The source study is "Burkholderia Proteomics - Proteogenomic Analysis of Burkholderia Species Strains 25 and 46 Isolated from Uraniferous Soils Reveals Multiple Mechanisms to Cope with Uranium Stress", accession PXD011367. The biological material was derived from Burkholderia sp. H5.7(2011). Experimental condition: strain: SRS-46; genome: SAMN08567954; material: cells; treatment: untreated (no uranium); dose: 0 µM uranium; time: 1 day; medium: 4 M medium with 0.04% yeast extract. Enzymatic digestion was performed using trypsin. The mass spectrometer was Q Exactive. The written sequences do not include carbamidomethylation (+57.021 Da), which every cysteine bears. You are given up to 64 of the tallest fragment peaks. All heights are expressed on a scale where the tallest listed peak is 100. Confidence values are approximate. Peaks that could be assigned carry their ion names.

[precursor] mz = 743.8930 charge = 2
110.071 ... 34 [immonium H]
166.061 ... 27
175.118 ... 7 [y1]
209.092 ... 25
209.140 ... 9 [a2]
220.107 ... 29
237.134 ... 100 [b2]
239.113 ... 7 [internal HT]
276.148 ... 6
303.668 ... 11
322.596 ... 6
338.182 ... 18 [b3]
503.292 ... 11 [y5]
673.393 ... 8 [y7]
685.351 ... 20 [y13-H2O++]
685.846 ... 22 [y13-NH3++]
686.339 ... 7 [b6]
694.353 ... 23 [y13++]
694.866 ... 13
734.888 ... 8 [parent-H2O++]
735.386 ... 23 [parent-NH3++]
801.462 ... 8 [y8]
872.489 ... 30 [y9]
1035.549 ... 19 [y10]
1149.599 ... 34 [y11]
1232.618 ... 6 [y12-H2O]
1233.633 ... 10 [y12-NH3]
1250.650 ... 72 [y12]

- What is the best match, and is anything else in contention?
  VHTNYAQAVAVTGR
Estimated probability: 0.99

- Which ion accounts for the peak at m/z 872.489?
  The peak at m/z 872.489 is y9: the last 9 residues (AQAVAVTGR), charge 1+.